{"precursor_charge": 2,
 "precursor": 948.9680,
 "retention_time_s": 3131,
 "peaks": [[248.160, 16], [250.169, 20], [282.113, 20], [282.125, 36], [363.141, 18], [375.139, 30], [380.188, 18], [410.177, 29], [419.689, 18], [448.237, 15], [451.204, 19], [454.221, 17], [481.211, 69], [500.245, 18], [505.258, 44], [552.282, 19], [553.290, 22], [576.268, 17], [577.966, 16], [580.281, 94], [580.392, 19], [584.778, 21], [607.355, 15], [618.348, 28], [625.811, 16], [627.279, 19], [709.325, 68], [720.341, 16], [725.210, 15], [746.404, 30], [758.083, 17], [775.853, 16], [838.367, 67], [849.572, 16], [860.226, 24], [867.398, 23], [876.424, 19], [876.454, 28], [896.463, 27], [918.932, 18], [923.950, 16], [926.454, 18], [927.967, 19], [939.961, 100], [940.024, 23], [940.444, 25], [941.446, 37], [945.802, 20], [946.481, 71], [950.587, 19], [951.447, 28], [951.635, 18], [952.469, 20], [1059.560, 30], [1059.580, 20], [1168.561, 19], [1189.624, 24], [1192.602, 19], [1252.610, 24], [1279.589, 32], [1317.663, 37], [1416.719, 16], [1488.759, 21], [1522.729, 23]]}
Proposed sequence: [+57.0215]-HSQAVEELAEQLEQTK (45%) / H[+57.0215]SQAVEELAEQLEQTK (25%)
Localization is not certain.
Observed mass: 1895.921 Da
Fragment ions (first sequence):
939.96 precursor-H2O++
580.28 b5
946.48 y8
481.21 b4
709.33 b6
838.37 b7
505.26 y4
1317.66 y11
1279.59 b11
1059.56 y9
746.40 y6
410.18 b3
951.45 b8
618.35 y5
940.44 precursor-NH3++
867.40 b15-NH3++
576.27 b10++
248.16 y2
1416.72 y12

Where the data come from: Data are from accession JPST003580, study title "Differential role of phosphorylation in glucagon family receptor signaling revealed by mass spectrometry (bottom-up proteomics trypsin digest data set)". The sample was obtained from Homo sapiens. Experimental condition: strain: FreeStyle 293-F; material: cells; treatment: glucagon (1-29); dose: 1 µM; time: 10 min. Proteins were subjected to digestion with trypsin.